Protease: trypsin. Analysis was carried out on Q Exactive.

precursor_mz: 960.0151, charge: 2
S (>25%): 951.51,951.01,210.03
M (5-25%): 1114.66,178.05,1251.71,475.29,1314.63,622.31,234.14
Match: QPIEEAHAGDIVAIAGLSK
Assignment confidence: uncertain
Observed mass: 1918.016 Da
Peak annotations:
mz,ion
234.14,y2
475.29,y5
1114.66,y12
1251.71,y13
1314.63,b13-NH3
951.01,parent-H2O^2+
951.51,parent-NH3^2+